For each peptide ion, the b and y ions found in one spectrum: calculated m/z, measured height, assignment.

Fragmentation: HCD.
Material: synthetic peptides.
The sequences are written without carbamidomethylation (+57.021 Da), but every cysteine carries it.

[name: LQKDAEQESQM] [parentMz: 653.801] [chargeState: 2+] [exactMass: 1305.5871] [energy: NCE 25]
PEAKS
150.058,42 [y1]
242.150,77 [b2]
278.117,50 [y2]
365.149,46 [y3]
370.245,10 [b3]
471.730,35 [b8²⁺]
485.272,13 [b4]
494.192,10 [y4]
515.246,40 [b9²⁺]
556.309,30 [b5]
579.275,71 [b10²⁺]
597.259,16 [y10²⁺]
622.250,28 [y5]
685.352,56 [b6]
751.293,12 [y6]
813.410,61 [b7]
942.453,81 [b8]
1029.485,76 [b9]
1065.452,100 [y9]
1157.543,26 [b10]

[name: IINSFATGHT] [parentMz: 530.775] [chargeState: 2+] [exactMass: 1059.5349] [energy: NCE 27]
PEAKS
120.066,1 [y1]
227.175,38 [b2]
257.124,5 [y2]
314.146,6 [y3]
341.218,11 [b3]
360.669,1 [y7²⁺]
415.194,11 [y4]
417.691,2 [y8²⁺]
428.250,5 [b4]
471.246,1 [b9²⁺]
474.233,4 [y9²⁺]
486.231,25 [y5]
575.319,1 [b5]
633.299,20 [y6]
646.356,1 [b6]
720.331,24 [y7]
834.374,100 [y8]
947.458,15 [y9]

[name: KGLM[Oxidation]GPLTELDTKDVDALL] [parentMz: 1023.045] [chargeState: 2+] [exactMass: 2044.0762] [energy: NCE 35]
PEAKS
132.102,6 [y1]
186.124,8 [b2]
245.186,15 [y2]
299.208,16 [b3]
446.243,14 [b4]
503.265,14 [b5]
586.305,4 [b11²⁺]
600.317,4 [b6]
713.401,23 [b7]
758.390,100 [b14²⁺]
773.440,6 [y7]
807.924,24 [b15²⁺]
814.449,19 [b8]
865.438,22 [b16²⁺]
874.488,10 [y8]
900.956,9 [b17²⁺]
943.492,36 [b9]
957.498,7 [b18²⁺]
1056.576,18 [b10]
1171.603,36 [b11]
1272.650,17 [b12]

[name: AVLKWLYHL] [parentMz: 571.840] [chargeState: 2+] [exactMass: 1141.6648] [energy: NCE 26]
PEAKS
132.102,44 [y1]
171.113,53 [b2]
269.161,66 [y2]
284.197,28 [b3]
412.292,17 [b4]
430.245,32 [y6²⁺]
432.224,38 [y3]
486.787,85 [y7²⁺]
506.292,82 [b8²⁺]
536.321,19 [y8²⁺]
545.308,18 [y4]
598.371,14 [b5]
711.455,24 [b6]
731.388,100 [y5]
859.482,59 [y6]
874.519,80 [b7]
972.567,77 [y7]

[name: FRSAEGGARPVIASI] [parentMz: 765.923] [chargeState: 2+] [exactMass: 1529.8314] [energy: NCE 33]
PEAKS
132.102,14 [y1]
219.134,53 [y2]
290.171,11 [y3]
304.177,54 [b2]
388.688,3 [b8²⁺]
391.209,15 [b3]
403.255,6 [y4]
462.246,7 [b4]
466.738,74 [b9²⁺]
515.265,3 [b10²⁺]
564.799,15 [b11²⁺]
591.289,65 [b5]
599.376,22 [y6]
621.341,26 [b12²⁺]
656.860,33 [b13²⁺]
692.389,25 [y14²⁺]
700.376,51 [b14²⁺]
705.331,8 [b7]
755.477,7 [y7]
776.369,13 [b8]
826.515,4 [y8]
883.536,11 [y9]
932.470,14 [b9]
940.557,85 [y10]
1069.600,21 [y11]
1140.637,30 [y12]
1227.669,100 [y13]

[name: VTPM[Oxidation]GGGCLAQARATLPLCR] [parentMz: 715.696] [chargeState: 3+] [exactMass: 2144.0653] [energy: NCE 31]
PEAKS
175.119,16 [y1]
201.123,13 [b2]
529.300,4 [y9²⁺]
545.286,6 [y4]
593.330,6 [y10²⁺]
628.848,7 [y11²⁺]
685.390,7 [y12²⁺]
765.406,3 [y13²⁺]
793.916,8 [y14²⁺]
822.427,16 [y15²⁺]
850.938,100 [y16²⁺]
924.456,28 [y17²⁺]
972.982,17 [y18²⁺]

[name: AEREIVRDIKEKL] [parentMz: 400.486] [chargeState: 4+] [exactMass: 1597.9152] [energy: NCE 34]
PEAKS
132.102,6 [y1]
201.087,4 [b2]
243.619,1 [b4²⁺]
259.171,2 [y4²⁺]
260.197,14 [y2]
315.713,18 [y5²⁺]
357.188,5 [b3]
389.239,9 [y3]
427.746,15 [b7²⁺]
447.249,1 [b11³⁺]
451.277,1 [y7²⁺]
485.259,100 [b8²⁺]
489.947,3 [b12³⁺]
500.811,2 [y8²⁺]
509.967,6 [y12³⁺]
517.334,31 [y4]
541.801,2 [b9²⁺]
599.315,6 [b5]
605.849,6 [b10²⁺]
621.874,1 [y10²⁺]
670.370,5 [b11²⁺]
698.383,5 [b6]

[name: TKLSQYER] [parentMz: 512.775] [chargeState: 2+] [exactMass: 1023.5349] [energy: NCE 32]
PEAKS
175.119,14 [y1]
230.150,23 [b2]
343.234,13 [b3]
462.251,22 [y7²⁺]
467.225,6 [y3]
595.283,10 [y4]
682.315,65 [y5]
795.400,100 [y6]

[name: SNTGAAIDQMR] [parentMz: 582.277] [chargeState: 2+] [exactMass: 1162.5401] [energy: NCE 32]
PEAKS
175.119,38 [y1]
202.082,67 [b2]
303.130,23 [b3]
306.159,10 [y2]
434.218,31 [y3]
549.245,64 [y4]
662.329,65 [y5]
733.366,84 [y6]
804.403,43 [y7]
861.425,100 [y8]
962.472,61 [y9]

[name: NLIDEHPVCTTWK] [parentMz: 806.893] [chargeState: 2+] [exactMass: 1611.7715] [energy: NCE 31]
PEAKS
147.113,17 [y1]
228.134,54 [b2]
333.192,22 [y2]
341.218,20 [b3]
434.240,10 [y3]
446.223,3 [y7²⁺]
456.245,8 [b4]
514.753,6 [y8²⁺]
535.287,7 [y4]
579.274,3 [y9²⁺]
585.288,7 [b5]
590.277,1 [b10²⁺]
636.788,9 [y10²⁺]
693.330,17 [y11²⁺]
695.318,21 [y5]
722.347,24 [b6]
749.872,4 [y12²⁺]
794.387,7 [y6]
819.400,2 [b7]
891.439,100 [y7]
918.468,4 [b8]
1028.498,17 [y8]
1078.499,4 [b9]
1157.541,10 [y9]
1179.546,2 [b10]
1272.568,30 [y10]
1280.594,4 [b11]
1385.652,14 [y11]
1466.673,1 [b12]

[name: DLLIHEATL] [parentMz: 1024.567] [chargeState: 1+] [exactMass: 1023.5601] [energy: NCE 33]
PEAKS
229.118,62 [b2]
233.150,5 [y2]
342.202,100 [b3]
433.229,3 [y4]
455.286,20 [b4]
570.288,90 [y5]
592.345,69 [b5]
683.372,12 [y6]
721.388,76 [b6]
792.425,38 [b7]
796.456,3 [y7]
893.473,11 [b8]
909.540,2 [y8]